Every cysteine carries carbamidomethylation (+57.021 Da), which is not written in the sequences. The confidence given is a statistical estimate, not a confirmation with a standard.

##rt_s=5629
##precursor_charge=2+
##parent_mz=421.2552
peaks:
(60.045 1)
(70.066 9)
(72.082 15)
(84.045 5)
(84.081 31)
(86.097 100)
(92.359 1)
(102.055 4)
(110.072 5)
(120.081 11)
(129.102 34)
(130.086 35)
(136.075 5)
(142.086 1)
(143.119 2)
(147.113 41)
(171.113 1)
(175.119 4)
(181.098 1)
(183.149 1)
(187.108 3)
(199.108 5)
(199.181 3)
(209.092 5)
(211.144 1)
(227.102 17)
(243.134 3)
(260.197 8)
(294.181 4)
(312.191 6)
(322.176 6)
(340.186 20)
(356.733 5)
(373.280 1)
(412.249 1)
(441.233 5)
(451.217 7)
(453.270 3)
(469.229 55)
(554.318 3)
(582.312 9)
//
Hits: {"LPEEILK": 0.75}
Observed mass: 840.496 Da
Assignments: imm P at 70.066, imm E-18 at 84.045, imm K-17 at 84.081, imm L/I at 86.097, imm E at 102.055, y1-18 at 129.102, y1-17 at 130.086, y1 at 147.113, a2 at 183.149, internal-PE-28 at 199.108, internal-PE-18 at 209.092, b2 at 211.144, internal-PE at 227.102, internal-EI at 243.134, y2 at 260.197, a3 at 312.191, b3-18 at 322.176, b3 at 340.186, y3 at 373.280, precursor-18^2+ at 412.249, a4 at 441.233, b4-18 at 451.217, b4 at 469.229, a5 at 554.318, b5 at 582.312

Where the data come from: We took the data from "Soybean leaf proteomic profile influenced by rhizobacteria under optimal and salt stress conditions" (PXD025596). The sample originates from Glycine max. Conditions of this sample: material: leaf; setting: growth chamber, vermiculite; time: 28 days after planting. Digestion: trypsin. Instrument: Q Exactive HF.